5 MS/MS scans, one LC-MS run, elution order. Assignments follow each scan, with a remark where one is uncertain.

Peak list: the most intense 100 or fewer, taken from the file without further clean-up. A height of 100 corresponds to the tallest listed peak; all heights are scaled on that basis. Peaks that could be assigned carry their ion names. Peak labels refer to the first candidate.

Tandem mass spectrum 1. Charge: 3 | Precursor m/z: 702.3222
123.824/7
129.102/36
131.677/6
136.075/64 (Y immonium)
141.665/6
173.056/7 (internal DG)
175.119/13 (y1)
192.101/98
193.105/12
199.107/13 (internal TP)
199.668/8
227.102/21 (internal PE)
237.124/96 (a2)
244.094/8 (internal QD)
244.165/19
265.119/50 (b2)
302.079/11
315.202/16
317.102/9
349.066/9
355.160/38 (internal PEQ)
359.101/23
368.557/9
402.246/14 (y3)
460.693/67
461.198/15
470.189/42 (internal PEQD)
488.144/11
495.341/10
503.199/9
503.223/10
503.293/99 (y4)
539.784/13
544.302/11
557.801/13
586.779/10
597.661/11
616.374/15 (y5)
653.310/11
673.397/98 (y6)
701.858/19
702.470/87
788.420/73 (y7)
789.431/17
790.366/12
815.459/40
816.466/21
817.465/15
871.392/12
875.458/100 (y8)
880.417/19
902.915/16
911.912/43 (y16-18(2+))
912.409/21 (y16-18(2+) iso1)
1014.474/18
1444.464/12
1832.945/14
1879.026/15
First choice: YTPEQDTM(+15.99)TFSDGLTLNR
Conf.: fairly high, 90%
Molecular formula: C89H137N23O34S | Explained intensity: 51%

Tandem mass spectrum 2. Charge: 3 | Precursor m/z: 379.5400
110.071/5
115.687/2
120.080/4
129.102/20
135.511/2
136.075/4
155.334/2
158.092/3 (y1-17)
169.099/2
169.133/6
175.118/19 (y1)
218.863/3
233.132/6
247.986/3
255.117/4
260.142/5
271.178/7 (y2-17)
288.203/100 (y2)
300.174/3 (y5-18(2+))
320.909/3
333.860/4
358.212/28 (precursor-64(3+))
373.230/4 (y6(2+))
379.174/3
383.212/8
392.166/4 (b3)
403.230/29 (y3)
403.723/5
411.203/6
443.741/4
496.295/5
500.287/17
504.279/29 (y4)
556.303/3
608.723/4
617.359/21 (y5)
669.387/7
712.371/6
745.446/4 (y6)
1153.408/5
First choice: MLM(+15.99)KITDLR
Conf.: low, 50%
Alternative assignments: M(+15.99)LMKITDLR (low, 40%)

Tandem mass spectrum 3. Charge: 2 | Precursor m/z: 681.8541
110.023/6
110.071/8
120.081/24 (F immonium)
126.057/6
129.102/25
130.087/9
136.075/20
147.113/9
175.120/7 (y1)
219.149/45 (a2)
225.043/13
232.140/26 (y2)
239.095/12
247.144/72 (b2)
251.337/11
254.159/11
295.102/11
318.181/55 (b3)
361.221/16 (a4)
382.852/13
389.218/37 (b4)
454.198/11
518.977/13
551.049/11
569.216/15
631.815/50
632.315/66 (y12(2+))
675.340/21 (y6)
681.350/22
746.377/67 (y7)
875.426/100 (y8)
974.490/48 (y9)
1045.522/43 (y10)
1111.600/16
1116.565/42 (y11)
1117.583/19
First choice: VFAAVQ(+0.98)ATNLDGR
Conf.: high, 99%
Molecular formula: C59H95N17O20 | Explained intensity: 68%

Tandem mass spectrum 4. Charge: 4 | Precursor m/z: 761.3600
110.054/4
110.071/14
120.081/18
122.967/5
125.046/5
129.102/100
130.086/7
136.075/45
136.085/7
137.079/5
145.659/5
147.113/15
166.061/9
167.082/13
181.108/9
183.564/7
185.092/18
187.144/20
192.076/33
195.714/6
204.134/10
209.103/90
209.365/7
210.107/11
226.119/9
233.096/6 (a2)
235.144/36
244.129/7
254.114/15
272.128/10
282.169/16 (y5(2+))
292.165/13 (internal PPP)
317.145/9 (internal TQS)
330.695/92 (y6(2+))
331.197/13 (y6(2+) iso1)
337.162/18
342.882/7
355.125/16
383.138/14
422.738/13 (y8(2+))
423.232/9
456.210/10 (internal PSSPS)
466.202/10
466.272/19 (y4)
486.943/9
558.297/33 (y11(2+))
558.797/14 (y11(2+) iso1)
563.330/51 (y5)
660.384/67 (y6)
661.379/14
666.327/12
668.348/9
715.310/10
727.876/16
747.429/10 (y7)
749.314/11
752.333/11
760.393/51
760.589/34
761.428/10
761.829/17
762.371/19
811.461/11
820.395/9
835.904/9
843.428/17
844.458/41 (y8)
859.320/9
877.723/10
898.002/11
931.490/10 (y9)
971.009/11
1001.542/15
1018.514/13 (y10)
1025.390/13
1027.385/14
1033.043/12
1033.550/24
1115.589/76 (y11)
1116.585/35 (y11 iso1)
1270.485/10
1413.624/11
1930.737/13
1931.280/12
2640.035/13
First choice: EMASLSVETQSTSSEEMVPSSPSPPPPPR with an M+1 precursor
Conf.: fairly high, 90%
Molecular formula: C127H205N33O49S2 | Explained intensity: 34%

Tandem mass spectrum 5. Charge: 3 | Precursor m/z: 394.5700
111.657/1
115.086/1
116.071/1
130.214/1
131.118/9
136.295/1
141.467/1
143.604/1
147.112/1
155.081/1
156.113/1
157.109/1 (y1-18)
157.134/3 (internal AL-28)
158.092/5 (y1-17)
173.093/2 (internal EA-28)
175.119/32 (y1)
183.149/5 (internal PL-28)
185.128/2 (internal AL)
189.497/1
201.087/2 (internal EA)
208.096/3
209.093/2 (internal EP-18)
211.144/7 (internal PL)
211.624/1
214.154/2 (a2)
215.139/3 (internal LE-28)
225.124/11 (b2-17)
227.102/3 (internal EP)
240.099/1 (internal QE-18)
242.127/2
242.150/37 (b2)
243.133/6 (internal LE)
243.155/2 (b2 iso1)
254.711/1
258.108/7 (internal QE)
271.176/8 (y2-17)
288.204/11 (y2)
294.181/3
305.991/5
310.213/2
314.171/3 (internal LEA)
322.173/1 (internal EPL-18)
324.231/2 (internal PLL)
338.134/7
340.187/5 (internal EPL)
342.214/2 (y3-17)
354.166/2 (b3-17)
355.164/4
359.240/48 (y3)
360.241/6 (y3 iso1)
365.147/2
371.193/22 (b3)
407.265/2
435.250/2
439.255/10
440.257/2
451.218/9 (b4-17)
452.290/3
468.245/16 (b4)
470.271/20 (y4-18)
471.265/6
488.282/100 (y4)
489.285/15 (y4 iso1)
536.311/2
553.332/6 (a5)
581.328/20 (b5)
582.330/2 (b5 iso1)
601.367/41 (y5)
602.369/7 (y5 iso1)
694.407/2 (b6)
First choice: LQEPLLEALR
Conf.: fairly high, 90%
Molecular formula: C53H92N14O16 | Explained intensity: 86%

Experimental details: Sampled organism(s): Homo sapiens. Proteins were subjected to digestion with trypsin. Acquired with HCD fragmentation.